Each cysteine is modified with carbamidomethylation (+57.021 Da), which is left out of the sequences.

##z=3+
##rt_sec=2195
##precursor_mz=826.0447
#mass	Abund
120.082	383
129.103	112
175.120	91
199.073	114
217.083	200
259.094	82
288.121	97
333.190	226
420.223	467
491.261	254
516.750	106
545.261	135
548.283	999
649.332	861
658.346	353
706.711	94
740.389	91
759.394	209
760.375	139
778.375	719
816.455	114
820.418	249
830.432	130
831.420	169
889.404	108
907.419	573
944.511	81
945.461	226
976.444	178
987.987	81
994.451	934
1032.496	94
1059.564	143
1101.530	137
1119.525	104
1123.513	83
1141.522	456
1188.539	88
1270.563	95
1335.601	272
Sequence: KEATDITADSSSEFSEETGASGTR [99%]
Modified residues: none
Molecular formula: C99H158N28O46
Calculated mass: 2475.0885 Da
Mass error: +9.6 ppm
Explained intensity: 86%
Cleavages seen: 18 of 23
Protein match: Uncharacterized protein NKAPD1 (NKAPD1, Q6ZUT1)
Taxon: Homo sapiens
Order not shown by the fragments: K1-D5, G22-T23
Peak identities:
ion	m/z
y6	548.28
y10	994.45
y7	649.33
y8	778.38
y9	907.42
y4	420.22
y11	1141.52
imm. F	120.08
b6	658.35
b13	1335.60
y5	491.26
y3	333.19
b9	945.46
b7	759.39
internal TD	217.08
y10-H2O	976.44
b5	545.26
b8	830.43
internal TD-H2O	199.07
y9-H2O	889.40
b10 2+	516.75
b11	1119.53
internal ATD	288.12
y12	1270.56
b10	1032.50
y1	175.12
b12-H2O	1188.54
y11-H2O	1123.51
internal EE	259.09

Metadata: Source species: Homo sapiens. Digestion protease: trypsin. Fragmentation was carried out by HCD.